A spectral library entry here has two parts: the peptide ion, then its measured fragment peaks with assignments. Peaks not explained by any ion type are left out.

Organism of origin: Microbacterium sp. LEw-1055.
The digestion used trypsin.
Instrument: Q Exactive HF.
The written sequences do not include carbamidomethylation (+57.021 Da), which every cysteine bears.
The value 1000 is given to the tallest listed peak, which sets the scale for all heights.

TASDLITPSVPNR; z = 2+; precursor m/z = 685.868
145.097  464 a2;
173.092  480 b2;
175.119  197 y1;
197.130  52 int. VP;
215.140  76 int. IT;
260.125  78 b3;
274.103  55 int. ASD;
316.150  194 int. SDL;
357.140  170 b4-18;
369.187  235 y3-17;
375.151  253 b4;
386.213  331 y3;
470.223  159 b5-18;
488.235  92 b5;
669.368  1000 y6;
770.417  919 y7;
883.499  475 y8;
996.577  187 y9;
1198.643  66 y11
Confidence: confident